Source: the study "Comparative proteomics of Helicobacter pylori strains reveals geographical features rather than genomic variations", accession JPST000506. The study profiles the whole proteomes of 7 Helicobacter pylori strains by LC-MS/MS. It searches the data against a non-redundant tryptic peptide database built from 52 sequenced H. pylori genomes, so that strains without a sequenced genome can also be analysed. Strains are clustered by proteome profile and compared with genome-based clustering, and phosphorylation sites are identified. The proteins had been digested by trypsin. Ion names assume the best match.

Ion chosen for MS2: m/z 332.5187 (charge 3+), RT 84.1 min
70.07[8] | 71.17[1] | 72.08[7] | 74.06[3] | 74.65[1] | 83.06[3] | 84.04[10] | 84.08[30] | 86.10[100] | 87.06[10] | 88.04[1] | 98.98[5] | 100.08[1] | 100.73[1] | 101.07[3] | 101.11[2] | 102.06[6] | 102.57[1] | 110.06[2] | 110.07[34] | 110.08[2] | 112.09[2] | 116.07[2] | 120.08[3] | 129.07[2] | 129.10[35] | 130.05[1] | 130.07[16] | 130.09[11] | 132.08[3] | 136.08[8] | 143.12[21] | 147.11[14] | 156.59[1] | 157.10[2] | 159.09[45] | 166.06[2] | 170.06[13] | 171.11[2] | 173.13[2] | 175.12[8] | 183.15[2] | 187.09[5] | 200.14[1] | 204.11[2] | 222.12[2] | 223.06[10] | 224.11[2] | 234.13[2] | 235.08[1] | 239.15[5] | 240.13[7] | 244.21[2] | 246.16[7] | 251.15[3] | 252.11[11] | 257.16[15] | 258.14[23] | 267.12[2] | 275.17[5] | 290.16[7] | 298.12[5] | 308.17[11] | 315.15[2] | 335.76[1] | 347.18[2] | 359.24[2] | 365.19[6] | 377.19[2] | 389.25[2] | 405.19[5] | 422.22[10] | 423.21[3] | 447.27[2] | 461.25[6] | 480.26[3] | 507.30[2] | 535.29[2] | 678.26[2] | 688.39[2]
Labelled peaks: y1 +K at 147.11 | y1 2+ at 74.06 | y2 +Q at 275.17 | y3 +W at 461.25 | y5 +NL at 688.39 | b2 +GL at 171.11 | b3 +H at 308.17 | b4 +N at 422.22 | y1-H2O at 129.10 | y1-NH3 at 130.09 | y2-H2O at 257.16 | y2-NH3 at 258.14 | b3-H2O at 290.16 | b4-NH3 at 405.19 | a2 at 143.12 | int HN-CO at 224.11 | int LH at 251.15 | int HN at 252.11 | int WQ at 315.15 | int LHN at 365.19 | Q-NH3 immonium at 84.04 | K-NH3 immonium at 84.08 | L/I immonium at 86.10 | N immonium at 87.06 | Q immonium at 101.07 | K immonium at 101.11 | H immonium at 110.07 | W immonium at 159.09
Proposed peptide: GLHNLWQK
Estimated probability: 0.99
Calculated monoisotopic mass: 994.5348 Da
Intensity explained: 70%
Neutral mass: 994.534 Da
Stretches of unproven order: G1-L2